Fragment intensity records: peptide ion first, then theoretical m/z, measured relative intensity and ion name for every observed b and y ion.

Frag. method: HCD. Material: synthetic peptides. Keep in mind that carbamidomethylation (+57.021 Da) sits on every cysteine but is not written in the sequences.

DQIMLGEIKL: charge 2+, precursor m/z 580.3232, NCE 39
```
<244.09, 999> b2+
<260.20, 400> y2+
<357.18, 190> b3+
<559.34, 140> y5+
<803.47, 130> y7+
<373.28, 120> y3+
<672.43, 90> y6+
<916.55, 70> y8+
<132.10, 50> y1+
<488.22, 20> b4+
<502.32, 20> y4+
```

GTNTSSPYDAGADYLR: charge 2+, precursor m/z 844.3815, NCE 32
```
<1140.53, 999> y10+
<765.39, 390> y7+
<1227.56, 370> y11+
<1314.60, 260> y12+
<451.27, 220> y3+
<694.35, 180> y6+
<880.42, 160> y8+
<1043.48, 90> y9+
<175.12, 80> y1+
<374.17, 80> b4+
<570.77, 80> y10++
<1415.64, 60> y13+
<566.29, 50> y4+
<159.08, 40> b2+
<273.12, 40> b3+
<288.20, 30> y2+
<637.33, 30> y5+
<461.20, 20> b5+
<548.23, 20> b6+
<614.29, 20> y11++
```

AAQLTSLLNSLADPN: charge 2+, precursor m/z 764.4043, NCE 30
```
<230.11, 999> y2+
<345.14, 180> y3+
<271.14, 100> b3+
<685.39, 60> b7+
<798.47, 60> b8+
<133.06, 50> y1+
<485.27, 50> b5+
<384.22, 40> b4+
<999.55, 30> b10+
<416.18, 20> y4+
<572.30, 20> b6+
<730.34, 20> y7+
<912.51, 20> b9+
<1144.58, 20> y11+
<143.08, 10> b2+
<529.26, 10> y5+
<616.29, 10> y6+
```

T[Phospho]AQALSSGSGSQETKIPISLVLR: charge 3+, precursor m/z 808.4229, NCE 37
```
<797.52, 999> y7+
<910.61, 240> y8+
<930.02, 220> y18++
<1139.75, 130> y10+
<1022.08, 120> y20++
<1038.70, 110> y9+
<986.56, 100> y19++
<886.50, 90> y17++
<1268.79, 90> y11+
<175.12, 80> y1+
<587.39, 70> y5+
<842.98, 70> y16++
<381.12, 50> b3+
<814.47, 40> y15++
<288.20, 30> y2+
<700.47, 30> y6+
<742.45, 30> y13++
<387.27, 20> y3+
<500.36, 20> y4+
<1396.85, 20> y12+
<1483.88, 20> y13+
<452.15, 10> b4+
```

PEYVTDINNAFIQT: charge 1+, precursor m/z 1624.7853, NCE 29
```
<705.31, 999> b6+
<1117.52, 659> b10+
<818.39, 430> b7+
<390.17, 380> b3+
<489.23, 350> b4+
<1264.58, 340> b11+
<932.44, 270> b8+
<1046.48, 260> b9+
<1377.67, 260> b12+
<590.28, 240> b5+
<227.10, 160> b2+
<1505.73, 100> b13+
<248.12, 50> y2+
<807.40, 50> y7+
<361.21, 40> y3+
<920.48, 30> y8+
```

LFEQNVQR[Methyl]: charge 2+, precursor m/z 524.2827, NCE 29
```
<787.41, 999> y6+
<658.36, 370> y5+
<261.16, 290> b2+
<530.30, 270> y4+
<934.47, 220> y7+
<317.19, 200> y2+
<189.13, 120> y1+
<416.26, 110> y3+
<467.74, 100> y7++
<390.20, 40> b3+
<394.21, 40> y6++
<329.69, 20> y5++
<731.37, 10> b6+
```

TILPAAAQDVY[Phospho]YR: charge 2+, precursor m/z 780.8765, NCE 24
```
<617.27, 999> y10++
<673.81, 380> y11++
<1233.53, 280> y10+
<215.14, 170> b2+
<328.22, 80> b3+
<994.40, 80> y7+
<1065.44, 40> y8+
<567.35, 30> b6+
<581.21, 30> y3+
<680.28, 30> y4+
<795.31, 30> y5+
<638.39, 20> b7+
<923.37, 20> y6+
<1136.48, 20> y9+
<1346.61, 20> y11+
<496.31, 10> b5+
```

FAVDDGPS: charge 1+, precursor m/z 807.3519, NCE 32
```
<203.10, 999> y2+
<219.11, 829> b2+
<260.12, 410> y3+
<318.18, 140> b3+
<375.15, 130> y4+
<433.21, 130> b4+
<490.18, 110> y5+
<589.25, 90> y6+
<548.24, 60> b5+
```

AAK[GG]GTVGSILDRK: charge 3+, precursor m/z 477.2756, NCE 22
```
<644.37, 999> y11++
<523.30, 919> y10++
<531.32, 629> y4+
<385.22, 490> b3+
<394.73, 300> y7++
<418.24, 260> y3+
<786.41, 240> b8+
<303.21, 230> y2+
<642.36, 200> b6+
<679.89, 190> y12++
<322.71, 170> y5++
<788.46, 170> y7+
<143.08, 140> b2+
<366.22, 130> y6++
<699.38, 120> b7+
<543.29, 110> b5+
<731.44, 110> y6+
<564.31, 90> b11++
<899.49, 90> b9+
<152.11, 70> y2++
<266.17, 70> y4++
<393.71, 70> b8++
<450.25, 70> b9++
<147.11, 60> y1+
```

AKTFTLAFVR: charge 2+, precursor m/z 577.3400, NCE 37
```
<954.54, 999> y8+
<853.49, 569> y7+
<706.42, 400> y6+
<200.14, 390> b2+
<605.38, 220> y5+
<175.12, 210> y1+
<492.29, 170> y4+
<301.19, 90> b3+
<421.26, 60> y3+
<274.19, 40> y2+
<541.82, 30> y9++
<662.39, 30> b6+
<448.26, 10> b4+
```

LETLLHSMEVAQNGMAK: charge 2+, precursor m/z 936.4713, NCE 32
```
<1165.53, 999> y11+
<1302.59, 952> y12+
<344.18, 718> b3+
<651.80, 546> y12++
<719.35, 453> y7+
<243.13, 390> b2+
<1078.50, 375> y10+
<218.15, 343> y2+
<457.27, 343> b4+
<707.41, 328> b6+
<520.25, 312> y5+
<1054.52, 312> b9+
<1153.59, 312> b10+
<406.21, 281> y4+
<947.46, 234> y9+
<762.38, 219> b14++
<815.41, 219> y15++
<818.42, 219> y8+
<1224.63, 219> b11+
<1415.68, 219> y13+
<648.31, 203> y6+
<794.44, 203> b7+
<147.11, 172> y1+
<708.34, 140> y13++
<1352.69, 125> b12+
<570.35, 109> b5+
<349.19, 94> y3+
<764.88, 94> y14++
<1523.75, 94> b14+
<925.48, 78> b8+
<1654.79, 62> b15+
<577.30, 47> b10++
<733.87, 47> b13++
<879.93, 47> y16++
<1466.73, 47> b13+
<612.82, 31> b11++
<676.85, 31> b12++
<1528.76, 31> y14+
<1629.81, 31> y15+
<1725.83, 31> b16+
<527.77, 16> b9++
```

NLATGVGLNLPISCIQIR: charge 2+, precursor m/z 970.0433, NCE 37
```
<986.55, 999> y8+
<1383.78, 490> y12+
<228.13, 400> b2+
<1213.67, 310> y10+
<299.17, 200> b3+
<1099.63, 200> y9+
<776.41, 160> y6+
<175.12, 140> y1+
<1539.87, 140> y14+
<1326.76, 110> y11+
<1640.92, 90> y15+
<416.26, 70> y3+
<529.35, 60> y4+
<689.38, 60> y5+
<1482.85, 60> y13+
<288.20, 50> y2+
<556.31, 40> b6+
<889.49, 40> y7+
<400.22, 30> b4+
<457.24, 30> b5+
<613.33, 30> b7+
<1711.95, 30> y16+
<726.41, 20> b8+
```

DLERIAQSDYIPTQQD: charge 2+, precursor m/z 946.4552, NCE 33
```
<588.26, 999> y5+
<1304.65, 849> b11+
<1028.50, 529> b9+
<1191.56, 460> b10+
<262.10, 180> y2+
<390.16, 110> y3+
<826.44, 70> b7+
<491.21, 60> y4+
<514.26, 60> b4+
<698.38, 50> b6+
<701.35, 50> y6+
<913.47, 50> b8+
<1630.81, 40> b14+
<134.04, 30> y1+
<627.35, 30> b5+
<1502.75, 30> b13+
<514.75, 10> b9++
```